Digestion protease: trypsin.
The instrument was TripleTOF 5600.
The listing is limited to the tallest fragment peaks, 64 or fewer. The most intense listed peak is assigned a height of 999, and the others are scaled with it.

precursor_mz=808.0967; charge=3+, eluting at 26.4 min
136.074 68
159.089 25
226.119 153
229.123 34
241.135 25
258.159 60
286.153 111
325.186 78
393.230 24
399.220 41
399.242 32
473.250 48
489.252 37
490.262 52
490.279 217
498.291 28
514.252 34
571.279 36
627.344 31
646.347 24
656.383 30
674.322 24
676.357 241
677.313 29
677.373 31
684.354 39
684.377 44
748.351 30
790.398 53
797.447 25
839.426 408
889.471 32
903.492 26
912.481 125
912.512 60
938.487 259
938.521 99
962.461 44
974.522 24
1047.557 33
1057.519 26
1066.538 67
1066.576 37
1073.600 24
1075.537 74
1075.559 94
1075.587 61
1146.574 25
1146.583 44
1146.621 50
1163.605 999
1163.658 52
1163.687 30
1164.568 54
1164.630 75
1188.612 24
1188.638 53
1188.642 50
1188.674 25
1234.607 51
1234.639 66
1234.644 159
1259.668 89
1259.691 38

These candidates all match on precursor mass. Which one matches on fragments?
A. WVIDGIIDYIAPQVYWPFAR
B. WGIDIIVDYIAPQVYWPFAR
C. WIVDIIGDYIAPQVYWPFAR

A. Matching b and y ions: 17 for A, 13 for B and 15 for C.

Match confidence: confident, 99%
Labelled peaks: 136.07 [imm. Y], 159.09 [imm. W], 226.12 [int(PQ)], 258.16 [a2], 286.15 [b2], 325.19 [int(PQV)], 393.23 [y3], 399.24 [b3], 473.25 [y4-NH3], 490.28 [y4], 571.28 [b5], 676.36 [y5], 684.38 [b6], 797.45 [b7], 839.43 [y6], 912.48 [b8], 938.49 [y7], 1047.56 [a9], 1057.52 [b9-H2O], 1066.54 [y8], 1075.54 [b9], 1146.57 [y9-NH3], 1163.61 [y9], 1188.64 [b10], 1234.64 [y10], 1259.67 [b11]